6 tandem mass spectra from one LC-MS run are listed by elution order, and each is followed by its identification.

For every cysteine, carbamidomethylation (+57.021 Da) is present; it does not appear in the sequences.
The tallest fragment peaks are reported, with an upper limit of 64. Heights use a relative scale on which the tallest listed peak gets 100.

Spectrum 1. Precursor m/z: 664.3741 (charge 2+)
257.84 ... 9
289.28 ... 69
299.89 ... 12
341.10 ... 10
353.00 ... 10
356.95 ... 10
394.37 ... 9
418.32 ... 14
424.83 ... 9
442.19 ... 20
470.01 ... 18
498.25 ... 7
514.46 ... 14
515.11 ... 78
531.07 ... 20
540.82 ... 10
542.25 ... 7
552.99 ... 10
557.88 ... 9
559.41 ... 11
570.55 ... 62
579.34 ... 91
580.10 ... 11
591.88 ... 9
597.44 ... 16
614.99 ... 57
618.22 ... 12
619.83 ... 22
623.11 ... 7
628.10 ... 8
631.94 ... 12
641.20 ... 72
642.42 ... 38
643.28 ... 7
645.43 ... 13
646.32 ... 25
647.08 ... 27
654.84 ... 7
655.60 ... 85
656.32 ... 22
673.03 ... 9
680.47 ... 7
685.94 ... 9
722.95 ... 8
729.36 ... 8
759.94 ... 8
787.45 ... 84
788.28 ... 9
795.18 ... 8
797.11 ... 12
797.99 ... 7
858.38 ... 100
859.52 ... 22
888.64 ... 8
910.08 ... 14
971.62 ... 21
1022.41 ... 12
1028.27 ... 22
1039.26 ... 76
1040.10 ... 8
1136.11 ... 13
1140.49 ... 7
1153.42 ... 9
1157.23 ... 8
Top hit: VAEGIAKQLENR
Certainty: confident
Fragment matches: [(289.28, "y2"), (531.07, "y4"), (787.45, "y6"), (394.37, "y6²⁺"), (858.38, "y7"), (971.62, "y8"), (1028.27, "y9"), (515.11, "y9²⁺"), (1157.23, "y10"), (579.34, "y10²⁺"), (614.99, "y11²⁺"), (299.89, "b3"), (356.95, "b4"), (470.01, "b5"), (797.11, "b8"), (1039.26, "b10"), (1153.42, "b11"), (1140.49, "y10-NH3"), (1022.41, "b10-NH3"), (442.19, "a5"), (641.20, "y5-H2O or a7"), (655.60, "precursor-H2O²⁺"), (788.28, "y6 iso1"), (797.99, "b8 iso1"), (859.52, "y7 iso1"), (1040.10, "b10 iso1")]

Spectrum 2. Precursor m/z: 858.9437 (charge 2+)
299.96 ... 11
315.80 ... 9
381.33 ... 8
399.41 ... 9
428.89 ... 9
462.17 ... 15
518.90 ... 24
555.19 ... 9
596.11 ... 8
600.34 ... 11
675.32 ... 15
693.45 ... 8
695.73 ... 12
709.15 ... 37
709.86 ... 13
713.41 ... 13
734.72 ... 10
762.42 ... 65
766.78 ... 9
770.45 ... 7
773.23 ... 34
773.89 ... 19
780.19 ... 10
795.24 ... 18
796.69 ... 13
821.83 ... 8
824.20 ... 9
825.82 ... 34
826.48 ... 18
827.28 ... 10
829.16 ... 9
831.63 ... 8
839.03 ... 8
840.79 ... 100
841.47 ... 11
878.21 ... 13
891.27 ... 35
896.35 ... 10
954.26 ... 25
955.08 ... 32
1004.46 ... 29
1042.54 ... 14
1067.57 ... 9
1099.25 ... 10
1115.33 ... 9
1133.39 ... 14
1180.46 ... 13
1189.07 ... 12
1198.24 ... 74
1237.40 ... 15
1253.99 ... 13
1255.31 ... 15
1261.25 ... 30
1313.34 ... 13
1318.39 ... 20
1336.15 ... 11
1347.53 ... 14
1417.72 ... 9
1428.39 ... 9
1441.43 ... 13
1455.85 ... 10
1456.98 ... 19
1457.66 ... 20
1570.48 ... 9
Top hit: GIEVGQQ[+0.9840]IESGVGSDIK
Certainty: fairly confident
Other possibilities: GIEVGQ[+0.9840]QIESGVGSDIK - doubtful
Fragment matches (top candidate): [(462.17, "y4"), (518.90, "y5"), (675.32, "y7"), (762.42, "y8"), (891.27, "y9"), (1004.46, "y10"), (1133.39, "y11"), (1261.25, "y12"), (1318.39, "y13"), (1417.72, "y14"), (709.15, "y14²⁺"), (773.89, "y15²⁺"), (299.96, "b3"), (713.41, "b7"), (955.08, "b9"), (1042.54, "b10"), (1099.25, "b11"), (1198.24, "b12"), (1255.31, "b13"), (1457.66, "b15"), (1570.48, "b16"), (1115.33, "y11-H2O"), (1180.46, "b12-H2O"), (1237.40, "b13-H2O")]

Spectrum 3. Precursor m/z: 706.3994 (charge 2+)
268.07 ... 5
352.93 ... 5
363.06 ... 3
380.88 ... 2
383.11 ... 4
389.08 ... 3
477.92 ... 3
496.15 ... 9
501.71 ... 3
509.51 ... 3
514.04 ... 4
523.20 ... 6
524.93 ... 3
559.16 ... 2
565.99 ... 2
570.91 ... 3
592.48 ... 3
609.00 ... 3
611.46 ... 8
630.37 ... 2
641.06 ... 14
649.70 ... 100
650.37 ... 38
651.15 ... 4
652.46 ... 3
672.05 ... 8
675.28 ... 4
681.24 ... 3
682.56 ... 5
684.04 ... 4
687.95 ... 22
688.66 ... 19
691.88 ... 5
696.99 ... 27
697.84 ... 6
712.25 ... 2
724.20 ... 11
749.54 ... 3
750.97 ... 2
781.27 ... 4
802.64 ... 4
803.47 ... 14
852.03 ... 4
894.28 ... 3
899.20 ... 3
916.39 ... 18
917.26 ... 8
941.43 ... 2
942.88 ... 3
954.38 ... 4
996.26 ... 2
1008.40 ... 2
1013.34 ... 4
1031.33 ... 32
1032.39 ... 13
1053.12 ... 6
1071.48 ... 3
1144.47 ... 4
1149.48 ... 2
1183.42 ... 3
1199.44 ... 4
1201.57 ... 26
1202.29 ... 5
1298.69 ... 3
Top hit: IPGIDIN[+0.9840]GLNGTVK
Certainty: confident
Fragment matches: [(803.47, "y8"), (916.39, "y9"), (1031.33, "y10"), (1144.47, "y11"), (1201.57, "y12"), (1298.69, "y13"), (649.70, "y13²⁺"), (268.07, "b3"), (496.15, "b5"), (724.20, "b7"), (781.27, "b8"), (894.28, "b9"), (1008.40, "b10"), (1013.34, "y10-H2O"), (641.06, "y13-H2O²⁺"), (363.06, "b4-H2O"), (1149.48, "b12-NH3"), (696.99, "precursor-H2O²⁺"), (917.26, "y9 iso1"), (1032.39, "y10 iso1")]

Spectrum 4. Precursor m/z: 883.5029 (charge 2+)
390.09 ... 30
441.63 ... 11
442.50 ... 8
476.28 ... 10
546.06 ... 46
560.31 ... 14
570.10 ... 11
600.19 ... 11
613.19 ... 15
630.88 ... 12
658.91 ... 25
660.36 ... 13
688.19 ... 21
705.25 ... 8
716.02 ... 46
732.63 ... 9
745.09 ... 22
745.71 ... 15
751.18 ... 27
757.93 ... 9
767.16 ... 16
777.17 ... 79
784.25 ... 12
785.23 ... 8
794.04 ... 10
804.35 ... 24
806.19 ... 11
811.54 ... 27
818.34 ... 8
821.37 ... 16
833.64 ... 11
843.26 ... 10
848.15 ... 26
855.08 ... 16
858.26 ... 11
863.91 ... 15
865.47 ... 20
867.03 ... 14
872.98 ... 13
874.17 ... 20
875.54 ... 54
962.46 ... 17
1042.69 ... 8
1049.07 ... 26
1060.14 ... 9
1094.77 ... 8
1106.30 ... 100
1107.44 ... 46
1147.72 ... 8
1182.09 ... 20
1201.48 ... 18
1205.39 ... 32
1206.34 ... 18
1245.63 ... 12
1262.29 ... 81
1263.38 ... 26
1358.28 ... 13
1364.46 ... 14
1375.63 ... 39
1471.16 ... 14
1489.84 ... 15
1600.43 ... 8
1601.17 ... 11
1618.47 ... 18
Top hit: IYIIGVGSSGLSAASLEK isolated at M+1
Certainty: confident
Fragment matches: [(705.25, "y7"), (818.34, "y8"), (875.54, "y9"), (962.46, "y10"), (1049.07, "y11"), (1106.30, "y12"), (1205.39, "y13"), (1262.29, "y14"), (1375.63, "y15"), (390.09, "b3"), (560.31, "b5"), (716.02, "b7"), (1618.47, "b17"), (600.19, "y6-H2O"), (858.26, "y9-NH3"), (1107.44, "y12 iso1"), (1206.34, "y13 iso1"), (1263.38, "y14 iso1")]

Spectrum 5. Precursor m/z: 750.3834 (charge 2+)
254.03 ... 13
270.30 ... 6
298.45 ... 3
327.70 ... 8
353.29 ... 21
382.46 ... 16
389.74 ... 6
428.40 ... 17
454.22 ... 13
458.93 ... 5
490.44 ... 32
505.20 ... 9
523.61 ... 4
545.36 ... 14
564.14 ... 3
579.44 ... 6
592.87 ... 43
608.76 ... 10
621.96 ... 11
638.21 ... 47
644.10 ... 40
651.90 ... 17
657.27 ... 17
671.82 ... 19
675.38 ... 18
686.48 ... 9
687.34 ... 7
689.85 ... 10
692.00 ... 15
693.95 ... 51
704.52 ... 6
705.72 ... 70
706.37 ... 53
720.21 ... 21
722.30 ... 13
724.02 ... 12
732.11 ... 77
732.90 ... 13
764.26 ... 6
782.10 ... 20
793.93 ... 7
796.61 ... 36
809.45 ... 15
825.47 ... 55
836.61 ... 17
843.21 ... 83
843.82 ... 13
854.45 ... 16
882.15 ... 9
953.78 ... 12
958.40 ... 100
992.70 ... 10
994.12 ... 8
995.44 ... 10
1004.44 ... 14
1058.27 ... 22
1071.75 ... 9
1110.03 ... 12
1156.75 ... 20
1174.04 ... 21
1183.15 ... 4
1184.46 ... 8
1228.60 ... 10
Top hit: EWLLDPQLN[+0.9840]GSAR
Certainty: fairly confident
Fragment matches: [(505.20, "y5"), (843.21, "y8"), (958.40, "y9"), (1184.46, "y11"), (592.87, "y11²⁺"), (657.27, "b5"), (995.44, "b8"), (854.45, "a7")]

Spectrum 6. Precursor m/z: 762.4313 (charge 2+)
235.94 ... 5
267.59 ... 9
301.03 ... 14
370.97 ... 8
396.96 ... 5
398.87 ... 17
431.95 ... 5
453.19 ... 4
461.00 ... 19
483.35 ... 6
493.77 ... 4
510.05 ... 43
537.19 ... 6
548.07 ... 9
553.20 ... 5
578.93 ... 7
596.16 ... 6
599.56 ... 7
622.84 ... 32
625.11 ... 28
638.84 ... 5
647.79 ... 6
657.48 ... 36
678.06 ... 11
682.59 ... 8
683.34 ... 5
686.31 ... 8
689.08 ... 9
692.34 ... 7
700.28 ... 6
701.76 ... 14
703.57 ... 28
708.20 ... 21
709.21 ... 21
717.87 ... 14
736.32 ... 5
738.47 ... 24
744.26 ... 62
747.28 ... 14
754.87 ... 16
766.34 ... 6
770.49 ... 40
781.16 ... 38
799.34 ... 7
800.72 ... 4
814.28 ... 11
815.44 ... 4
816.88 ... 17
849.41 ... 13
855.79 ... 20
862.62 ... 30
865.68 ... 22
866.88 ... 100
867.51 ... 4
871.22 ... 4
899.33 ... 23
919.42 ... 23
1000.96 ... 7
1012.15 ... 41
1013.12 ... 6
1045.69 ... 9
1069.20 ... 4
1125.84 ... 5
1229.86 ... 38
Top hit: N[+0.9840]GLLLIELPQEQR
Certainty: fairly confident
Fragment matches: [(431.95, "y3"), (657.48, "y5"), (770.49, "y6"), (899.33, "y7"), (1012.15, "y8"), (398.87, "b4"), (625.11, "b6"), (867.51, "b8"), (736.32, "b7-H2O"), (849.41, "b8-H2O"), (370.97, "a4"), (1013.12, "y8 iso1")]

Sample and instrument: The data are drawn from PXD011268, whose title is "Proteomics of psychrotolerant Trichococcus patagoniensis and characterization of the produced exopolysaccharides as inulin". The sample derives from Trichococcus patagoniensis. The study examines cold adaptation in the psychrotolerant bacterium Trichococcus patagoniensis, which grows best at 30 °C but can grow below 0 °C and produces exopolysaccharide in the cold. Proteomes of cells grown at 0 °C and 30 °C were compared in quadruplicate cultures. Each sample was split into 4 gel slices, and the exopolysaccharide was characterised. Sample conditions: strain: DSM 18806T; material: cells; treatment: growth at 30 °C; extract: French press lysate, in-gel tryptic digest; fraction: gel slice c. Protease used: trypsin. Instrument used: LTQ Orbitrap. Fragmentation used: CID. Expect fragment mass errors of up to 0.5 m/z.